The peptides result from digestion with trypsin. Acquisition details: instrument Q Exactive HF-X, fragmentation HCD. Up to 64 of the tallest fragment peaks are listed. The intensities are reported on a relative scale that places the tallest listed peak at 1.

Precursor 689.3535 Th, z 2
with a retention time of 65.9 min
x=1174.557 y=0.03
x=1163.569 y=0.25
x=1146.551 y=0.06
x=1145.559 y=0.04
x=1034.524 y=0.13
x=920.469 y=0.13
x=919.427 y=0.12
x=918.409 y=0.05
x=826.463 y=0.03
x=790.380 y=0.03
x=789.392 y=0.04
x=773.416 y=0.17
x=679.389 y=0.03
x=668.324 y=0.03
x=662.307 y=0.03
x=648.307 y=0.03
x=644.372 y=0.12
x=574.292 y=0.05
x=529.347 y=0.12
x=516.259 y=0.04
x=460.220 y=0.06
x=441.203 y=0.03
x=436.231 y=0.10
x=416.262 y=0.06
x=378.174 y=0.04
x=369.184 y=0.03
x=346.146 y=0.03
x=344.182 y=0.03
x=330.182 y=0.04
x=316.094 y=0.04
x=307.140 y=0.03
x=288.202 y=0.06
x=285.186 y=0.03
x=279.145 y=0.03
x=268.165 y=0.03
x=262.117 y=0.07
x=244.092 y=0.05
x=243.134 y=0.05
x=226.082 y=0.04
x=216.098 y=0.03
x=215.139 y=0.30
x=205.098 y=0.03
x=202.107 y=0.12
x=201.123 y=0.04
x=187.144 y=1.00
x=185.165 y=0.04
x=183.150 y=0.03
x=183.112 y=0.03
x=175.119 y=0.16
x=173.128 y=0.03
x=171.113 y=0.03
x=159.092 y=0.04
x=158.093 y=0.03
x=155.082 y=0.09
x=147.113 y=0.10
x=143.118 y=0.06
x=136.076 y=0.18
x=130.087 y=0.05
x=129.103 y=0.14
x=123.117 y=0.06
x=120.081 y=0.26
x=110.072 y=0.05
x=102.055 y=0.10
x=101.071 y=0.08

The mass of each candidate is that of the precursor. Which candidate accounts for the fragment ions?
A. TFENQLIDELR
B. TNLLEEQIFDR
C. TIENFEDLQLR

Which one? C, TIENFEDLQLR. Count the b and y ions that match: 2 for A, 2 for B and 10 for C.

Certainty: very strong, 99%
Explained peaks:
ion	m/z
immonium Q	101.071
immonium E	102.055
immonium F	120.081
y1-NH3	158.093
y1	175.119
a2	187.144
b2	215.139
int(EN-CO)	216.098
int(EN-H2O)	226.082
int(IE)	243.134
int(EN)	244.092
int(NF)	262.117
y2	288.202
b3	344.182
y3	416.262
b4-NH3	441.203
y4	529.347
y5	644.372
y6	773.416
y8	1034.524
y9-H2O	1145.559
y9-NH3	1146.551
y9	1163.569